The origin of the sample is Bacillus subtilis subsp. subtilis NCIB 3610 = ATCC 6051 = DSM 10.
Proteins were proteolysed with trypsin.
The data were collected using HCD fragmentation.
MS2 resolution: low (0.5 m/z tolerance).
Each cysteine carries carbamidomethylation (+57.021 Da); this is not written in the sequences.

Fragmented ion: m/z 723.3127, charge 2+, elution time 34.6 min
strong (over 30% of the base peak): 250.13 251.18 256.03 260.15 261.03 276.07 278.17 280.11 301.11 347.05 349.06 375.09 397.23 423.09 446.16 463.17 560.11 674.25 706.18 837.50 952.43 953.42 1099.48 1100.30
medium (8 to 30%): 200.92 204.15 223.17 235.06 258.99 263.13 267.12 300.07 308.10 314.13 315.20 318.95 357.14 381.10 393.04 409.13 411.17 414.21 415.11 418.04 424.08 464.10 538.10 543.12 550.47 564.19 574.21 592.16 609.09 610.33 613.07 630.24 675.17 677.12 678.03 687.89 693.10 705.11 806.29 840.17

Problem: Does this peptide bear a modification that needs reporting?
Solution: None.

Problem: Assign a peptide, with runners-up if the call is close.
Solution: ADCFDYNYHLK
Certainty: very high

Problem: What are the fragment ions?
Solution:
260.15,y2
397.23,y3
674.25,y5
837.50,y6
952.43,y7
1099.48,y8
550.47,y8^2+
630.24,y9^2+
687.89,y10^2+
347.05,b3
609.09,b5
953.42,y7 isotope
1100.30,y8 isotope

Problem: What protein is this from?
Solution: Adenylosuccinate lyase (purB, P12047), residues 409 to 419.

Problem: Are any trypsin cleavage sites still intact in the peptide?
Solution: The peptide contains none.

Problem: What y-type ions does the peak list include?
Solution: y2, y3, y5, y6, y7, y8, y9 and y10.

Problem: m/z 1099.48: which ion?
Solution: m/z 1099.48 corresponds to y8, i.e. the last 8 residues (FDYNYHLK), charge 1+.